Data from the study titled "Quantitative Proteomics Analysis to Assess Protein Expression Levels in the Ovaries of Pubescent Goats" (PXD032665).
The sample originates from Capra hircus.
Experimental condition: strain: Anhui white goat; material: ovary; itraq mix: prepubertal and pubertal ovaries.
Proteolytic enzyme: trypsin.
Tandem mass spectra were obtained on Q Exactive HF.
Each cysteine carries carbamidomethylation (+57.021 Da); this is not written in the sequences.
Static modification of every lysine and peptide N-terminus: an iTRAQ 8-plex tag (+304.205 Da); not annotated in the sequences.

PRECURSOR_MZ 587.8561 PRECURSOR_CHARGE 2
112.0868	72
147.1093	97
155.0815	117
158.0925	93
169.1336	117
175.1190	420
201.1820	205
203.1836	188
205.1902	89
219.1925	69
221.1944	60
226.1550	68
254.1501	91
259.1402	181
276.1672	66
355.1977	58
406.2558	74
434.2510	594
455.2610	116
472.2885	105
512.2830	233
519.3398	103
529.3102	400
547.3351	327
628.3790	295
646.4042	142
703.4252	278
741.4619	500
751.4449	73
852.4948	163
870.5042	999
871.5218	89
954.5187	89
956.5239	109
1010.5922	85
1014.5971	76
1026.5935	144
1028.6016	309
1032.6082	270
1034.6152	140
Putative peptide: ELVGPVTR
Estimated confidence: firm, 99%
Calculated monoisotopic mass: 1173.7024 Da; Protein match: Very long-chain specific acyl-CoA dehydrogenase, mitochondrial (ACADVL, A0A452G2D9); Position in protein: 104-111; Taxon: Capra hircus; Order not fixed by the main ion series: P5-V6
Ions assigned:
175.1190: y1
276.1672: y2
472.2885: y4
529.3102: y5
628.3790: y6
741.4619: y7
434.2510: b1
547.3351: b2
646.4042: b3
703.4252: b4
158.0925: y1-NH3
259.1402: y2-NH3
455.2610: y4-NH3
512.2830: y5-NH3
406.2558: a1
519.3398: a2
155.0815: internal GP
254.1501: internal VGP
355.1977: internal GPVT
112.0868: imm R-NH3